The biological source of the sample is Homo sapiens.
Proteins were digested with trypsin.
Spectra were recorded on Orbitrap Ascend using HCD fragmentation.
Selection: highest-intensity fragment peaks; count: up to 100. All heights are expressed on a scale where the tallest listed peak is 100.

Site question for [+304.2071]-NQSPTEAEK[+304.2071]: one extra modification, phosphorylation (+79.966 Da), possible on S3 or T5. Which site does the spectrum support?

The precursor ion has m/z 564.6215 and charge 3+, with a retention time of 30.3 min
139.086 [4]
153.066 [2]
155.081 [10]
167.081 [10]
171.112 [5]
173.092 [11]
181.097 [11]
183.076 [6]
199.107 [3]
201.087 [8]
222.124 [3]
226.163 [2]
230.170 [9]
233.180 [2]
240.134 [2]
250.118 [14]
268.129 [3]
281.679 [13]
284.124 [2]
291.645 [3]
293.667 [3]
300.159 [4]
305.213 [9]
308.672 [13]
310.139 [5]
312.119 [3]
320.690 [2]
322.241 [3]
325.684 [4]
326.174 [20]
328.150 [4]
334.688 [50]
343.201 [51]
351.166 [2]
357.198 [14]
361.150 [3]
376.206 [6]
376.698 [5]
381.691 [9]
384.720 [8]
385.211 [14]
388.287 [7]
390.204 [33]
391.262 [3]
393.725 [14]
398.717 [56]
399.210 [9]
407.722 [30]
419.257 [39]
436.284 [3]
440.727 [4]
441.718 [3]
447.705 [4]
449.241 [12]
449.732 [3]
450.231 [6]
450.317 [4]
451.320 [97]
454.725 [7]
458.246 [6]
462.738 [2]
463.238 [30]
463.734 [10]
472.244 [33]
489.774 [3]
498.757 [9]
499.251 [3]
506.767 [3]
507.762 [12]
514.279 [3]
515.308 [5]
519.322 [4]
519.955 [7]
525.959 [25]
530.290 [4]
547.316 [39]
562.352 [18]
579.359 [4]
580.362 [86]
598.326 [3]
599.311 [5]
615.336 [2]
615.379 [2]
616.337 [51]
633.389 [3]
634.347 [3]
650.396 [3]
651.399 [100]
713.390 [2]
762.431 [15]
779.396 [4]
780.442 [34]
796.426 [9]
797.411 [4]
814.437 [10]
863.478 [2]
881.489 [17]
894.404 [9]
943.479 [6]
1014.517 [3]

The evidence from y6++ at 489.774 and y5 at 881.489 fits S3 and not T5. It is on S3, making the peptide [+304.2071]-NQS[+79.9663]PTEAEK[+304.2071].

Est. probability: 99%
Fragment annotation: int(PT-CO) = 171.11 | int(EA-CO) = 173.09 | int(PT-H2O) = 181.10 | int(EA-H2O) = 183.08 | int(PT) = 199.11 | int(EA) = 201.09 | y1++ = 226.16 | y2-H2O++ = 281.68 | tag ion = 305.21 | int(PTE-H2O) = 310.14 | int(PTE) = 328.15 | a1 = 391.26 | b1 = 419.26 | y1 = 451.32 | y6++ = 489.77 | a2 = 519.32 | b2-NH3 = 530.29 | b2 = 547.32 | y2-H2O = 562.35 | y2 = 580.36 | b3-H3PO4 = 616.34 | y3-H2O = 633.39 | y3 = 651.40 | b4-H3PO4 = 713.39 | y4-H2O = 762.43 | y4 = 780.44 | b5-H3PO4 = 814.44 | y5-H2O = 863.48 | y5 = 881.49 | b5-H2O = 894.40 | b6-H3PO4 = 943.48 | b7-H3PO4 = 1014.52